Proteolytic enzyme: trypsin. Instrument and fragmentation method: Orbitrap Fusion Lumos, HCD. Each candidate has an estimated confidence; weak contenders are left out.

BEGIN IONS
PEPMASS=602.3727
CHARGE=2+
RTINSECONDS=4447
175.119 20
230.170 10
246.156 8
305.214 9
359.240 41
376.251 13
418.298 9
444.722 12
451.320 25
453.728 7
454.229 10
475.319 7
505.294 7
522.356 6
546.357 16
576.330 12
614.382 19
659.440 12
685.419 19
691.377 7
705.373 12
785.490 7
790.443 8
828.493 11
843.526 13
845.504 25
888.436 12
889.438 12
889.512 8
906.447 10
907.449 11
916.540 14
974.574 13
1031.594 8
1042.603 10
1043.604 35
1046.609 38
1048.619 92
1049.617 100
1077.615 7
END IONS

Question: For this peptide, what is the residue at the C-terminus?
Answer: It is arginine (R).

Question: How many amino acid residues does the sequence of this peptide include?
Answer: The peptide is 9 residues long.

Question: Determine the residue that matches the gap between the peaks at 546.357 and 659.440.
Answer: Peak-to-peak difference 113.083; matches leucine or isoleucine (L/I), residue mass 113.084.

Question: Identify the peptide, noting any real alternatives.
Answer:
- (tmtpro)-AVAIADAIR (99%)

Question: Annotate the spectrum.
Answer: 175.119: y1 | 305.214: intact tag | 359.240: y3 | 376.251: b1 | 475.319: b2 | 546.357: b3 | 659.440: b4 | 828.493: y8 | 845.504: b6 | 916.540: b7